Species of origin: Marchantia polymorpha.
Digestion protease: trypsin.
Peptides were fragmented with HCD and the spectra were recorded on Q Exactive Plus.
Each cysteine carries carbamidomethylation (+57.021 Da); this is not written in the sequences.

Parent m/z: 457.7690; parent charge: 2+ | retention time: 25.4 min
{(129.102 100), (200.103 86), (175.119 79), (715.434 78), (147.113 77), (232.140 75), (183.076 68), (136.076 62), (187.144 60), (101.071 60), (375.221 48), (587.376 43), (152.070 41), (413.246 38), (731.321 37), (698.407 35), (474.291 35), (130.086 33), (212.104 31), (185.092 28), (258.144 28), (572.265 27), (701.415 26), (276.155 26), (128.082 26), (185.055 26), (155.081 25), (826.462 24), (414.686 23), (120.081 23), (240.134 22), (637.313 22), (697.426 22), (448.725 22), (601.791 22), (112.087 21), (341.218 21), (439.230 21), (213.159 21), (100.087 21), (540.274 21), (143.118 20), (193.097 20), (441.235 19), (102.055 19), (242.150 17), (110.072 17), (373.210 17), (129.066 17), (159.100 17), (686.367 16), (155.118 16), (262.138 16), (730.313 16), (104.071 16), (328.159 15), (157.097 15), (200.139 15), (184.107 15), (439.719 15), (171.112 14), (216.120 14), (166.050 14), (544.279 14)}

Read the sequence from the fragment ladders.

Precursor record: m/z 457.7690 | charge 2+ | neutral mass 913.523 Da.

y series, C-terminal end first, starting from the mass of water plus a proton (19.018):
y1 147.113: +128.095 = K
y2 276.155: +129.042 = E
y3 375.221: +99.066 = V
y4 474.291: +99.070 = V
y5 587.376: +113.085 = L/I
y6 715.434: +128.058 = Q
Interval from the last y ion to the full peptide (MH+): 199.10 = a gap (could be A + Q, in either order)

b series, N-terminal end first, starting from the mass of a proton (1.007):
b2 200.103: +199.096 = a gap (could be A + Q, in either order)
b3 328.159: +128.056 = Q

So far the sequence reads {199.096}QLVVEK, with masses in place of the unread parts. Read L as L or I.

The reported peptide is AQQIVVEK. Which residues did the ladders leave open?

199.096 = AQ (calculated 199.096)
The whole peptide comes to 913.523 Da, against 913.523 measured.

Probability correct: 99%
Fragment ions: 147.113 y1, 276.155 y2, 375.221 y3, 474.291 y4, 587.376 y5, 715.434 y6, 200.103 b2, 328.159 b3, 129.102 y1-H2O, 130.086 y1-NH3, 258.144 y2-H2O, 697.426 y6-H2O, 698.407 y6-NH3, 826.462 y7-NH3, 413.246 y7-H2O++, 183.076 b2-NH3, 341.218 QIV internal, 101.071 imm. Q, 102.055 imm. E